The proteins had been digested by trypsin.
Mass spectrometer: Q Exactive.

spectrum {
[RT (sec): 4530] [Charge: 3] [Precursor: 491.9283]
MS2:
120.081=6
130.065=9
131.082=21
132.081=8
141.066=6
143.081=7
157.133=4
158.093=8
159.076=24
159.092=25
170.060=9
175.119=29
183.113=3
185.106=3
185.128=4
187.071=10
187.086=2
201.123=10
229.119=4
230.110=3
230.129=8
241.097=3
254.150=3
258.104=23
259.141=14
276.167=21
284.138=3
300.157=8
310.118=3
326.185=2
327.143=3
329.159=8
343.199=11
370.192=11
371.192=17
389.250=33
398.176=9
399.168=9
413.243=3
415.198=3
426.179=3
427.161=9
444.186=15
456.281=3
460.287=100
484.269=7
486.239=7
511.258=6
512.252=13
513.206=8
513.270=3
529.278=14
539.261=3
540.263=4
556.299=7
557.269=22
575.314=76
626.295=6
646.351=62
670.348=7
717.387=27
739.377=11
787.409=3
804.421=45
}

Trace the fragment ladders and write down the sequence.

The precursor ion (m/z 491.9283, charge 3+) has a neutral mass of 1472.763 Da.

y series (read from the C-terminus; start 19.018, water plus a proton):
y1 175.119: +156.101 = R
y2 276.167: +101.048 = T
y3 389.250: +113.083 = L/I
y4 460.287: +71.037 = A
y5 575.314: +115.027 = D
y6 646.351: +71.037 = A
y7 717.387: +71.036 = A
y8 804.421: +87.034 = S
What remains between the final y ion and the whole peptide (MH+)? 669.35 = an unresolved gap

b series read N-terminus first; origin at a proton (1.007):
b ion 329.159: +328.152 = an unresolved gap
b ion 444.186: +115.027 = D
b ion 557.269: +113.083 = L/I

Given the precursor mass, the b ion at 557.269 and the y ion at 804.421 break bonds that are 113.09 apart: L/I

That gives (328.152 Da)DLLSAADALTR; these steps do not settle the rest. Each L may be isoleucine.

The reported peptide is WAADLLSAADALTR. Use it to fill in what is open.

WAA accounts for the 328.152 gap (calc. 328.154).
The whole peptide comes to 1472.762 Da, against 1472.763 measured.

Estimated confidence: 0.99
Peak labels: 175.119 y1 | 276.167 y2 | 389.250 y3 | 460.287 y4 | 575.314 y5 | 646.351 y6 | 717.387 y7 | 804.421 y8 | 329.159 b3 | 444.186 b4 | 557.269 b5 | 158.093 y1-NH3 | 259.141 y2-NH3 | 426.179 b4-H2O | 539.261 b5-H2O | 739.377 b7-H2O | 230.129 a2 | 529.278 a5 | 131.082 internal-SA-CO | 141.066 internal-SA-H2O | 143.081 internal-AA | 157.133 internal-AL-CO | 159.076 internal-SA | 183.113 internal-LS-H2O | 185.128 internal-AL | 187.071 internal-AD | 201.123 internal-LS | 229.119 internal-DL | 230.110 internal-SAA | 258.104 internal-AAD | 300.157 internal-ADL | 343.199 internal-LSAA | 371.192 internal-AADL | 413.243 internal-ADLL | 159.092 immonium W